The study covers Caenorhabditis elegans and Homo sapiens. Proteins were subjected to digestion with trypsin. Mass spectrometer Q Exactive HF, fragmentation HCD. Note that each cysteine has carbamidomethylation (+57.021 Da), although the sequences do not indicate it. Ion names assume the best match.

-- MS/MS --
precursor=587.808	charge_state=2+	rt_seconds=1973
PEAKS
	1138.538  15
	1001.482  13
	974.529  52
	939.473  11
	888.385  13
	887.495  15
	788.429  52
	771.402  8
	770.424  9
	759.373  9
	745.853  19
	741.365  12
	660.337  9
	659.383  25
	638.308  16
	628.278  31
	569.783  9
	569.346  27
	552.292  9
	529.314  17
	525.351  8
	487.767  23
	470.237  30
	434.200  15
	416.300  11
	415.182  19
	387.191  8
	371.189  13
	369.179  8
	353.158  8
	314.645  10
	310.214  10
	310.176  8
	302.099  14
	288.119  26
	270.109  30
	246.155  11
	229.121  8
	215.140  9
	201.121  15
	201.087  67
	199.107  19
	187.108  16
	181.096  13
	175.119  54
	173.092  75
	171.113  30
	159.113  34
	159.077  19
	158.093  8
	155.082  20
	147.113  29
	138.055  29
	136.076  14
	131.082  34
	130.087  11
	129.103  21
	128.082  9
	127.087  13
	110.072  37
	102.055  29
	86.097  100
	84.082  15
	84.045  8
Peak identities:
mz,ion
147.113,y1+
416.300,y3+
659.383,y5+
788.429,y6+
887.495,y7+
974.529,y8+
487.767,y8++
552.292,y9++
201.087,b2+
288.119,b3+
387.191,b4+
129.103,y1-H2O+
130.087,y1-NH3+
771.402,y6-NH3+
270.109,b3-H2O+
369.179,b4-H2O+
173.092,a2+
159.113,int SV-CO
187.108,int SV
229.121,int VE
84.045,immonium E-H2O
84.082,immonium K-NH3
86.097,immonium L/I
102.055,immonium E
ID: AESVENELRK
Confidence in the match: firm, 99%
PTMs: none
Share of listed intensity explained: 50%
Backbone bonds with an ion: 7 of 9
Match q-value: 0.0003
Protein: Rootletin-like coiled-coil domain-containing protein (lfi-1, A0A5E4LWV7)
Location: 1950-1959
Precursor neutral mass: 1173.601 Da